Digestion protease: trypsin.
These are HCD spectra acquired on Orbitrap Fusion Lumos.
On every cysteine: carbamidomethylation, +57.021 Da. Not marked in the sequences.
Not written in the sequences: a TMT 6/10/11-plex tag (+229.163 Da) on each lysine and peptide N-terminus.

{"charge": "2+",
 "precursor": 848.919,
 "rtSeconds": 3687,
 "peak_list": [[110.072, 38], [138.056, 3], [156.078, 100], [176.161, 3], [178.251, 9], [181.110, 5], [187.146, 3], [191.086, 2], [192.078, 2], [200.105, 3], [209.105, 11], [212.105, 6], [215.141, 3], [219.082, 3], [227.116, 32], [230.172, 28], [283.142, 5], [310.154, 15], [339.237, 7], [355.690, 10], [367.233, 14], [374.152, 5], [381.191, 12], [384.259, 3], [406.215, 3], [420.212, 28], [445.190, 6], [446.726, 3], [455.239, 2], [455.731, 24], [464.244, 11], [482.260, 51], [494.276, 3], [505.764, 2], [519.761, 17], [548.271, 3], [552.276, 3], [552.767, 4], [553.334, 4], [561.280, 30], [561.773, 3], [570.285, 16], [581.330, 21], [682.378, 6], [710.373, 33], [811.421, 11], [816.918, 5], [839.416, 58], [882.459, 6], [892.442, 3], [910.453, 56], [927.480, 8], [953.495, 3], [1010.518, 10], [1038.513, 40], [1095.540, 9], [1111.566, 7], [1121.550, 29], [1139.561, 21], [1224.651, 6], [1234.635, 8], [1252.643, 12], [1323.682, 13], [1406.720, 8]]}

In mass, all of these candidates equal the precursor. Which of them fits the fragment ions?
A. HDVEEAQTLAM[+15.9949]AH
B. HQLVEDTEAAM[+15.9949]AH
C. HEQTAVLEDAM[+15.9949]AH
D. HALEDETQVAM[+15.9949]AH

It is A, HDVEEAQTLAM[+15.9949]AH.

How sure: secure, 99%
Peaks accounted for: 156.078 = y_1 | 839.416 = b_5 | 910.453 = b_6 | 482.260 = b_2 | 1038.513 = b_7 | 110.072 = imm(H) | 710.373 = b_4 | 227.116 = y_2 | 561.280 = b_8-H2O++ | 1121.550 = b_8-H2O | 230.172 = whole tag | 455.731 = b_6++ | 581.330 = b_3 | 1139.561 = b_8 | 519.761 = b_7++ | 570.285 = b_8++ | 310.154 = y_3-CH4SO | 367.233 = b_1 | 1323.682 = b_10 | 381.191 = y_4-CH4SO | 1252.643 = b_9 | 811.421 = a_5 | 209.105 = y_2-H2O | 464.244 = b_2-H2O | 1010.518 = a_7 | 1234.635 = b_9-H2O | 1406.720 = b_11-CH4SO | 339.237 = a_1 | 1111.566 = a_8 | 882.459 = a_6 | 445.190 = y_4 | 1224.651 = a_9 | 682.378 = a_4 | 374.152 = y_3 | 816.918 = parent-CH4SO++ | 553.334 = a_3 | 215.141 = internal-TL | 561.773 = b_8-NH3++ | 219.082 = internal-AM[+15.9949] | 187.146 = internal-TL-CO | 892.442 = b_6-H2O | 446.726 = b_6-H2O++ | 200.105 = internal-AQ | 494.276 = y_5-CH4SO | 191.086 = internal-AM[+15.9949]-CO